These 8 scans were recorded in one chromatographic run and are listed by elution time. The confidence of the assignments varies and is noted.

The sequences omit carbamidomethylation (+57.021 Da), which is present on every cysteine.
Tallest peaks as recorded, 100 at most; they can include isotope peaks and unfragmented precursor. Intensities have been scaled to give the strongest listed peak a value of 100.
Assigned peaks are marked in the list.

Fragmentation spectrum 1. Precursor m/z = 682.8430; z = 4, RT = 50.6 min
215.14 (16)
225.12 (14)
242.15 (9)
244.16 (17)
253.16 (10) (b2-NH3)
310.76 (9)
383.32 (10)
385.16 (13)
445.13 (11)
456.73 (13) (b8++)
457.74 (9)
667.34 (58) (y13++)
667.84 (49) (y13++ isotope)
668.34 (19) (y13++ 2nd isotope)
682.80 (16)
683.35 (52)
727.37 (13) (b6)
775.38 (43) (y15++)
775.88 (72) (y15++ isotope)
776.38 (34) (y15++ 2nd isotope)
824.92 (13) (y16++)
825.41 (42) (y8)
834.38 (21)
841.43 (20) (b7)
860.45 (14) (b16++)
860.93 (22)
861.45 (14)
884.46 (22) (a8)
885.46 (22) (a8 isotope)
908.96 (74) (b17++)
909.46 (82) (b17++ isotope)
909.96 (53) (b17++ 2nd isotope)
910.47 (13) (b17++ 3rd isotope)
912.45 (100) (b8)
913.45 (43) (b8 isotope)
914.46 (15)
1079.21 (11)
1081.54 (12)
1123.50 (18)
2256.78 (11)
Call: IRQEAENAPAVSEPARPSGSGPNTHR (90%)
Precursor error: -0.3 ppm

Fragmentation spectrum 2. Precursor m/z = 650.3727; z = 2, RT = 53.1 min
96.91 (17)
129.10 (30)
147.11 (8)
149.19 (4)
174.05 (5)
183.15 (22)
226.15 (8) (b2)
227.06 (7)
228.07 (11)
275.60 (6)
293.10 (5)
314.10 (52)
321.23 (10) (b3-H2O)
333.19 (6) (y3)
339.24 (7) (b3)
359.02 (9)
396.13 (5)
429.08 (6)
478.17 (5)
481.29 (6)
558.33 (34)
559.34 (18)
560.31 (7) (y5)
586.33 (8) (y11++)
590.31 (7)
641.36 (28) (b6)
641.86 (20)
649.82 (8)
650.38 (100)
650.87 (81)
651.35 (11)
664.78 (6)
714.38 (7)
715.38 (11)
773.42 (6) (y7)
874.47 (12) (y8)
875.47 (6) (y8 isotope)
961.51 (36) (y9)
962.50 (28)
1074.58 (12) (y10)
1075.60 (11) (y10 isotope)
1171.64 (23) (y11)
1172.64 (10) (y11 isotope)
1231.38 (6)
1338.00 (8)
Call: KPLSTNVQVTGR (99%)
Precursor error: +0.2 ppm

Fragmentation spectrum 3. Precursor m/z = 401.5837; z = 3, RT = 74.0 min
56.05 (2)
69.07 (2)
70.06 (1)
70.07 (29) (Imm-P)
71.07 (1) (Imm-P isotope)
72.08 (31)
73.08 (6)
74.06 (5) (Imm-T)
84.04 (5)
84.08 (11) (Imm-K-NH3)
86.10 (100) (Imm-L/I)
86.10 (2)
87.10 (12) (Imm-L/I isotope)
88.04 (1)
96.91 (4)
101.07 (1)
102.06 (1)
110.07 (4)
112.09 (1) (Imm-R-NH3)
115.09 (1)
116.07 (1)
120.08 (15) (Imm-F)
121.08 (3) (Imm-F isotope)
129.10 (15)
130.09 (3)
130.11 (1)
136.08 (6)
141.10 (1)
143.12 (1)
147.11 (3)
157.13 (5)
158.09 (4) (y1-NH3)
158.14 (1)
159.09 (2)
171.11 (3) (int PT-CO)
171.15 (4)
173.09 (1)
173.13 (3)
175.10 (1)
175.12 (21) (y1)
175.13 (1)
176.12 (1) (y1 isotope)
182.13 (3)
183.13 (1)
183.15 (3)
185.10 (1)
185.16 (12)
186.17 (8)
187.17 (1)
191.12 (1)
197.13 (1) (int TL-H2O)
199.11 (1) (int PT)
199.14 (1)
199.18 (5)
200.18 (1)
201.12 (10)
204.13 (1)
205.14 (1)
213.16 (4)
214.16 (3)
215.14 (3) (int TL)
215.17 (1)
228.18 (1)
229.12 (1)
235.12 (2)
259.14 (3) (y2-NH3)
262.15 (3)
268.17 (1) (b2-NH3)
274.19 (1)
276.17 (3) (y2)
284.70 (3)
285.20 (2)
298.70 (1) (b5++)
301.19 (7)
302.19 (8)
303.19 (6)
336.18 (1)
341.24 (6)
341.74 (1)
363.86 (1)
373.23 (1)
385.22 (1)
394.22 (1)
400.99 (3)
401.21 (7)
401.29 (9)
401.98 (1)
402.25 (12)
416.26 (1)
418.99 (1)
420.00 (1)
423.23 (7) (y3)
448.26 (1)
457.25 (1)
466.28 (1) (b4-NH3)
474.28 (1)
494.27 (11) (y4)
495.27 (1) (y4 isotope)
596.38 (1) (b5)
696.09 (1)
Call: KRPTLIAFTR (85%)
Precursor error: -0.2 ppm

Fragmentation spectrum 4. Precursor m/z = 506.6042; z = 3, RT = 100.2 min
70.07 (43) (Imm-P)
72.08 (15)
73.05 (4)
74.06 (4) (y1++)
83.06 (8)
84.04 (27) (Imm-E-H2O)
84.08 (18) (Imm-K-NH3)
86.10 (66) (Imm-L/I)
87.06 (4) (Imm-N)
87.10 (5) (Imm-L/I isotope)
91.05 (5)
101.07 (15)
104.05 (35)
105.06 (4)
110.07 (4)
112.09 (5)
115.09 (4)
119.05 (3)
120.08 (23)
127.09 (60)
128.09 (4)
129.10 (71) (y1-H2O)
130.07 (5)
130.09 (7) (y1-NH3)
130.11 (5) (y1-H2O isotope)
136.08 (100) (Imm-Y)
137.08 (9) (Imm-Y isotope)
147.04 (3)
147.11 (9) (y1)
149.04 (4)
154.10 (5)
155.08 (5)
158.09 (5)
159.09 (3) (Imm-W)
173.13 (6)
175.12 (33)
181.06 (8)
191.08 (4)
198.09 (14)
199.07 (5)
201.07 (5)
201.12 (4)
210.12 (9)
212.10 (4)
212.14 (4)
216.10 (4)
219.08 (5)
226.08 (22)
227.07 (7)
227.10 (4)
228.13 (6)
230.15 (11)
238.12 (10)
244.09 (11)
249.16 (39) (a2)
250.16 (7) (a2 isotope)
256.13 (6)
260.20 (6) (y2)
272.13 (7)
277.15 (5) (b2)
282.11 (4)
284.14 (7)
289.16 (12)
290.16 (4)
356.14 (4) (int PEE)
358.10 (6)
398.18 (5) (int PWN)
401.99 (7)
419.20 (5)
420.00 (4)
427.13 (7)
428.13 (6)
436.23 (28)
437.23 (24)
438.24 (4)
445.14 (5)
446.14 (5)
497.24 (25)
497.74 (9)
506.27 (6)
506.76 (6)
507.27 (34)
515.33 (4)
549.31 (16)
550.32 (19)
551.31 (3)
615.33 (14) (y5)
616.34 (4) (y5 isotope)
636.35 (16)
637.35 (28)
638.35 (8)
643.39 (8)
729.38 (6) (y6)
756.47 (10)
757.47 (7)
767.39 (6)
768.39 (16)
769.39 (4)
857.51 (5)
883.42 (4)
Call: YITKPWNPEELK (40%)

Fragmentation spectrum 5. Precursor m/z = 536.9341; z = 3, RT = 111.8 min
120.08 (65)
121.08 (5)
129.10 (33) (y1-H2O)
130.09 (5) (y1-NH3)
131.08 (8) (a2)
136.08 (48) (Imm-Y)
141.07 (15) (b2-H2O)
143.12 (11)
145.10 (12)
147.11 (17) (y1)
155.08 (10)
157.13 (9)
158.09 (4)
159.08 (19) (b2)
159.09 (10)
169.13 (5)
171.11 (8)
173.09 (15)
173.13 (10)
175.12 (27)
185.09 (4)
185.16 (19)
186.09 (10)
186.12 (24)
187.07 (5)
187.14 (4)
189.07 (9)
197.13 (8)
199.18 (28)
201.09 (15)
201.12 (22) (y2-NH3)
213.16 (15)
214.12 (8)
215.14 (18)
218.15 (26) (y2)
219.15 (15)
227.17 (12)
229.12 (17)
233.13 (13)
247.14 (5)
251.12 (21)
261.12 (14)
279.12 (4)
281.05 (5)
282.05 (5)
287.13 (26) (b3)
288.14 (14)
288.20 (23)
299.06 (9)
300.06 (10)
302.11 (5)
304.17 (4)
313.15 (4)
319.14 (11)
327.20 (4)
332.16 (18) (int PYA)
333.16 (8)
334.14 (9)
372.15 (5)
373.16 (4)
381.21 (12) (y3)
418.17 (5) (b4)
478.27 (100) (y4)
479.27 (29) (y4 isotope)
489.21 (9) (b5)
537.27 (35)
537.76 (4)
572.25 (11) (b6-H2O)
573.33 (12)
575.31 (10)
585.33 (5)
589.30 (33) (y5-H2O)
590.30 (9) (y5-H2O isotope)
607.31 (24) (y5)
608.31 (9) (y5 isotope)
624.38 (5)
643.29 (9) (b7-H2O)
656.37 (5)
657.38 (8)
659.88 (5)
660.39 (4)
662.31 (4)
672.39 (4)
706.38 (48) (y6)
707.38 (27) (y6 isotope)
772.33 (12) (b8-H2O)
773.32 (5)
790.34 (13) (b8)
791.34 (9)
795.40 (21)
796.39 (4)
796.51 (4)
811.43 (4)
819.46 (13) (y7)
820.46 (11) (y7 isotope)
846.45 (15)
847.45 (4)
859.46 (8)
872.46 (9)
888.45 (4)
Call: TGQMATAEIVEPYAK (99%)
Precursor error: -3.7 ppm

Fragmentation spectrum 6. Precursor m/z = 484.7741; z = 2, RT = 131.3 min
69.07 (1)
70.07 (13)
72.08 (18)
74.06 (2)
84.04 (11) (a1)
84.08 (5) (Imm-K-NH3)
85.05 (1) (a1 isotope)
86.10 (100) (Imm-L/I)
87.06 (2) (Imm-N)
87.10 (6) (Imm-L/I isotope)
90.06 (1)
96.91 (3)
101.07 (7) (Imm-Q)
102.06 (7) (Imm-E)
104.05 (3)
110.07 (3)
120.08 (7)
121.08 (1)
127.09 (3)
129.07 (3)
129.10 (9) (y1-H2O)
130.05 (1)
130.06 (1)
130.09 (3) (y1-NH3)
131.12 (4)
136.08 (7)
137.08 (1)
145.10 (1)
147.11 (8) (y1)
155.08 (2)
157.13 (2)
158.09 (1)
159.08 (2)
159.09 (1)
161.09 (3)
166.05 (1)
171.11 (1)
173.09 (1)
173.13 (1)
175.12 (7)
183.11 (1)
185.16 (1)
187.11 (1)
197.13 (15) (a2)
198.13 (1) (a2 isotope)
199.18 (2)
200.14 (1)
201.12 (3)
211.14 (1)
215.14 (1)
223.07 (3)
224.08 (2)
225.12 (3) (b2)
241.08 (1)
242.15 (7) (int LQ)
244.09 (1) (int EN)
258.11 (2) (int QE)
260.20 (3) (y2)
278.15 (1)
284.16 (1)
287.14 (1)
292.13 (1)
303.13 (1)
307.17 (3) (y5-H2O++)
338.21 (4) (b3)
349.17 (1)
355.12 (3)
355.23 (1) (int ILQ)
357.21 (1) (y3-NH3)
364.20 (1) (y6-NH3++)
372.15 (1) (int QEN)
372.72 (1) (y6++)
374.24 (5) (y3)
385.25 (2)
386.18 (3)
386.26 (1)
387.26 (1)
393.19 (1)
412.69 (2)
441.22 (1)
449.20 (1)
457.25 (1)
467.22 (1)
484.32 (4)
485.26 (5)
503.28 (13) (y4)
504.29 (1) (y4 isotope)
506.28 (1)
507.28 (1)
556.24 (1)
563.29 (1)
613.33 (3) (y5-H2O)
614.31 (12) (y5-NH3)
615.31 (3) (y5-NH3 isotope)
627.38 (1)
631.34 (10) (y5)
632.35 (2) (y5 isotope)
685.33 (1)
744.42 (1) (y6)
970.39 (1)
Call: [-17.0265]-QILQENLK (95%)
Precursor error: -0.2 ppm

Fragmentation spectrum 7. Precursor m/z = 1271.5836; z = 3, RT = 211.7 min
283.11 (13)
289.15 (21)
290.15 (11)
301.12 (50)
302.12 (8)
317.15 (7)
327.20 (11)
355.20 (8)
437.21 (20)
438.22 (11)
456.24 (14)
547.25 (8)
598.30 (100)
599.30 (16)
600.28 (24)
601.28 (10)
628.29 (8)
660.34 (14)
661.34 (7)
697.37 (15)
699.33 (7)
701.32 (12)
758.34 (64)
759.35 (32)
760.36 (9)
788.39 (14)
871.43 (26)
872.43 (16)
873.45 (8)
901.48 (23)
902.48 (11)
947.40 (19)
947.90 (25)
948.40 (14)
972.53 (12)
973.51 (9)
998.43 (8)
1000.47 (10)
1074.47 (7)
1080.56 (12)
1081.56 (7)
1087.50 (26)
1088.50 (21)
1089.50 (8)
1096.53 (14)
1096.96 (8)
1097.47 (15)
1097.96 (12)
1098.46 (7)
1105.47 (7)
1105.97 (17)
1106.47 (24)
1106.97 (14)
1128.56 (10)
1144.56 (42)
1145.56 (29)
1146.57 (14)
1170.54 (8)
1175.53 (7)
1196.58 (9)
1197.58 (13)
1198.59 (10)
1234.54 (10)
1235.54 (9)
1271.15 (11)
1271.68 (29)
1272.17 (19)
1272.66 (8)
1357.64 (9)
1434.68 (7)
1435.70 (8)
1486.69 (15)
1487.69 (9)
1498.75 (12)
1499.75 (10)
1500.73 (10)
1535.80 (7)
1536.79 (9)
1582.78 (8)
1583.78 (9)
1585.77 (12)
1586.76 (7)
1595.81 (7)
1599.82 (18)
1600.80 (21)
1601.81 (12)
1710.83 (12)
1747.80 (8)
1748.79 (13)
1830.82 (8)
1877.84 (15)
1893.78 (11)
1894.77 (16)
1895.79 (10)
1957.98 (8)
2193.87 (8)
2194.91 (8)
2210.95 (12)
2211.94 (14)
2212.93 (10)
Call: unassigned

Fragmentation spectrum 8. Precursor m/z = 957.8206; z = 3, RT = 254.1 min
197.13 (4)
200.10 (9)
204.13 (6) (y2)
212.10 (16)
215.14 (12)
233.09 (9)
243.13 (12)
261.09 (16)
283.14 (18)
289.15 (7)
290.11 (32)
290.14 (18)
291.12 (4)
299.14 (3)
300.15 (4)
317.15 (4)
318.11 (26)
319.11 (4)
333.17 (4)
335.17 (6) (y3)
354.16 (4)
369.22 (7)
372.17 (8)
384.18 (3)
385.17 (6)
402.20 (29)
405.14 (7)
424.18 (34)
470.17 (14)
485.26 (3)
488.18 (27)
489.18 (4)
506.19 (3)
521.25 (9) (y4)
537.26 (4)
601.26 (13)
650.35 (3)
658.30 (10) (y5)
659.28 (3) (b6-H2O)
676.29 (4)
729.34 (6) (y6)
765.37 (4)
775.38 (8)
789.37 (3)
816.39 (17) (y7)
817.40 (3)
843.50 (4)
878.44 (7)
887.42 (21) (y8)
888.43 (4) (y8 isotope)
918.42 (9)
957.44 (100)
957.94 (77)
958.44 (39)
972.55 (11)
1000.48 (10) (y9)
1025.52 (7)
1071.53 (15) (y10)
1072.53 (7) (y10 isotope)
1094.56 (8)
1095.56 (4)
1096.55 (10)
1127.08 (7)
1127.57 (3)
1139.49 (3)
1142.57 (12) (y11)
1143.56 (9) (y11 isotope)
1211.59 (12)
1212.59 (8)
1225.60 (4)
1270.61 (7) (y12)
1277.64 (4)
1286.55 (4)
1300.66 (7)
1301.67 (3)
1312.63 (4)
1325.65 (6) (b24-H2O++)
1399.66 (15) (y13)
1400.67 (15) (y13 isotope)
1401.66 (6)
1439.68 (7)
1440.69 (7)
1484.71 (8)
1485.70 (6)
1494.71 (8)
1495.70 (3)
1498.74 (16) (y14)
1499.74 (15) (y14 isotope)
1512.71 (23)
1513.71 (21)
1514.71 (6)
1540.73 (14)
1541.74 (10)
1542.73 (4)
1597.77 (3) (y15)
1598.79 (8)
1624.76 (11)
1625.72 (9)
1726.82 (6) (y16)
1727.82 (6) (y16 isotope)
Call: [+42.0106]-M[+15.9949]ESTLGLEIIEVVEQAAIASAHWMGK (90%)
Precursor error: +7.2 ppm

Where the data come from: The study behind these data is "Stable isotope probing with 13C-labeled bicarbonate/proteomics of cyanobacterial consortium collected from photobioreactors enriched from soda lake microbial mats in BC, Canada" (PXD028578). Recorded for this sample: organism: cyanobacterial consortium (Candidatus Phormidium alkaliphilum with heterotrophic bacteria); material: cell pellet; treatment: 13C-bicarbonate (2% 13C); setting: stirred photobioreactor, 16:8 h light:dark. enzyme=trypsin. The instrument in this experiment was Q Exactive; ions were fragmented by HCD.